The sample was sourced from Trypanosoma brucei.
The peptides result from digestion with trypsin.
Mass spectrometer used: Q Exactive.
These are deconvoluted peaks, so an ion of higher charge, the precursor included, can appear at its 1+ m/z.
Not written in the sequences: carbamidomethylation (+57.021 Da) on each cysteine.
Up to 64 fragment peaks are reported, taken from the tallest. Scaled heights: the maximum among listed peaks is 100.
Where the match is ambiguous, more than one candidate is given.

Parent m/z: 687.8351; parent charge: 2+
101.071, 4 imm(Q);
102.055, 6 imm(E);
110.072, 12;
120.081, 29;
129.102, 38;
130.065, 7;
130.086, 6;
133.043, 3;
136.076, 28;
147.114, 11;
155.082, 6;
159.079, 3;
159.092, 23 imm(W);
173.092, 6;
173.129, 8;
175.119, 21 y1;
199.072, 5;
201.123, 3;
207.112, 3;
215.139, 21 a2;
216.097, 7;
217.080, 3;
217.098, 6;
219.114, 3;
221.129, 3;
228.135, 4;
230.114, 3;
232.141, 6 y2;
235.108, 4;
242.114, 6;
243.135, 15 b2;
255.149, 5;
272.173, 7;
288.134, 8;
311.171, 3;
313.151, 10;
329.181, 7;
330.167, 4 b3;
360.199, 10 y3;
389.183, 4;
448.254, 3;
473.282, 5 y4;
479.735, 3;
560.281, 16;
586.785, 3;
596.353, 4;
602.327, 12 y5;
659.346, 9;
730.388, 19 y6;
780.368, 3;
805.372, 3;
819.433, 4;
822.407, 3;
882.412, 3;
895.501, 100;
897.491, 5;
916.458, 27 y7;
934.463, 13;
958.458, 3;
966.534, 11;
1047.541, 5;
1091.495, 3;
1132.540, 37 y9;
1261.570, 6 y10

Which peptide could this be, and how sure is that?
- IESEWQEIQGR (99%)

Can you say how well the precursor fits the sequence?
Computed m/z 687.8360, giving -1.4 ppm error.

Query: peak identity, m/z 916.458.
The peak at m/z 916.458 is y7: the last 7 residues (WQEIQGR), charge 1+.

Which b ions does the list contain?
b2 and b3.

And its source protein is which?
Retrotransposon hot spot (RHS) protein, putative retrotransposon hot spot protein 1 (RHS1), putative (TB927.1.180, Q8IFI2), residues 498 to 508.